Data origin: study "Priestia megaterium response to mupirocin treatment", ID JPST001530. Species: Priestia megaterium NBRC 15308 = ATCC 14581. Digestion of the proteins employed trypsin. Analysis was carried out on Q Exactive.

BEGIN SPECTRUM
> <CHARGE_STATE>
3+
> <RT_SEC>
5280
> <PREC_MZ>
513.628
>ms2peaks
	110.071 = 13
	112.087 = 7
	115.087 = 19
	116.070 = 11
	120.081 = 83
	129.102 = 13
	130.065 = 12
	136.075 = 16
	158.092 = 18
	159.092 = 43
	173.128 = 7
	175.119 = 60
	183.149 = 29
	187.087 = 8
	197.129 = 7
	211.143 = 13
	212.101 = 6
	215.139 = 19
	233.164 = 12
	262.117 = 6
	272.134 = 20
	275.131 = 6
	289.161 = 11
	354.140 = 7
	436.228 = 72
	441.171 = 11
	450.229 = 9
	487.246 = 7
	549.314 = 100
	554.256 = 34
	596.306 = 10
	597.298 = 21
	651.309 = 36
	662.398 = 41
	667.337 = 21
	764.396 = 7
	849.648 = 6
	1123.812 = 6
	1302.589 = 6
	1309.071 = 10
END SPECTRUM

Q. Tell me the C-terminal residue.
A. Arginine, i.e. R.

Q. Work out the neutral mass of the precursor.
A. With 1.00728 as the proton mass, (m/z − 1.00728) × 3 = 1537.862 Da.

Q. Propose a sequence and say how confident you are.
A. LSTHDIPIILFNR
Match confidence: near certain

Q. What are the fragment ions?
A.
549.314  y4
120.081  imm. F
436.228  y3
175.119  y1
662.398  y5
554.256  b5
183.149  int IP-28
667.337  b6
272.134  y2-17
158.092  y1-17
110.071  imm. H
211.143  int IP
289.161  y2
441.171  int STHD
354.140  int THD
764.396  b7
112.087  imm. R-17
173.128  a2
262.117  int FN

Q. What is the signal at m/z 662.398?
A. At m/z 662.398 the ion is y5, which denotes the last 5 residues (ILFNR), charge 1+.

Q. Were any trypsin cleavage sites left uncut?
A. It has none.